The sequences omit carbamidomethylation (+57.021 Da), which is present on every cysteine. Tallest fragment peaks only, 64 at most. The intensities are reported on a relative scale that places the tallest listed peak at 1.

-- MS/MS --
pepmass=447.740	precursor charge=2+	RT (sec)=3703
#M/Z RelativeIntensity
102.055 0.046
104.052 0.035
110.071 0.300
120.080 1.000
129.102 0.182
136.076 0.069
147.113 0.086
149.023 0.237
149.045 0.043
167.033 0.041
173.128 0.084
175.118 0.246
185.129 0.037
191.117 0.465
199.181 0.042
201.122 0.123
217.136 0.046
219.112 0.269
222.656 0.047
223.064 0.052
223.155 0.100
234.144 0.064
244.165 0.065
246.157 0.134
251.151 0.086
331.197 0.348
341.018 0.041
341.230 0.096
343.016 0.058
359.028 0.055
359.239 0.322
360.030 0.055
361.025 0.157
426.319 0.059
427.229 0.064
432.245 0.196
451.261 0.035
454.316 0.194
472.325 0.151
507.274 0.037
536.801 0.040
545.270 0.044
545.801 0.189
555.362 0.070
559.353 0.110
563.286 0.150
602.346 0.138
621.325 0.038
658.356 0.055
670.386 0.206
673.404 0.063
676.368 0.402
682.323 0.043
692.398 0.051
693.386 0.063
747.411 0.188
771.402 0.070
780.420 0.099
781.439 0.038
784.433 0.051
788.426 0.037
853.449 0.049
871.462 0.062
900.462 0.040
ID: FALMTPSK - 99%
Modifications: none
Chemical formula: C41H67N9O11S
Share of listed intensity explained: 44%
Backbone bonds with an ion: 7 of 7
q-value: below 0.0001
Explained peaks: 147.113 (y(1)), 234.144 (y(2)), 331.197 (y(3)), 432.245 (y(4)), 563.286 (y(5)), 676.368 (y(6)), 747.411 (y(7)), 219.112 (b(2)), 129.102 (y(1)-H2O), 545.270 (y(5)-H2O), 658.356 (y(6)-H2O), 191.117 (a(2)), 185.129 (int AL), 104.052 (imm(M)), 120.080 (imm(F))
Further peaks fit a co-eluting peptide: RIALTDNSLIAR (3+), giving 175.118 (y(1)), 246.157 (y(2)), 341.230 (b(3)), 359.239 (y(3)), 454.316 (b(4)), 472.325 (y(4)), 555.362 (b(5)), 559.353 (y(5)), 670.386 (b(6)), 784.433 (b(7)), 788.426 (y(7)), 871.462 (b(8))

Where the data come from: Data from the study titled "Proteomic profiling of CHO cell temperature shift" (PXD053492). The specimen is from Cricetulus griseus. The study asks how lowering culture temperature changes the proteome of a monoclonal antibody-producing CHO-K1 cell line. Shake-flask cultures were grown at 37 °C, and after 48 h some flasks were shifted to 31 °C while the others stayed at 37 °C. Cells were sampled for label-free LC-MS/MS proteomics. Proteolytic enzyme: trypsin. Mass spectrometer: Orbitrap Eclipse. Fragmentation method: HCD.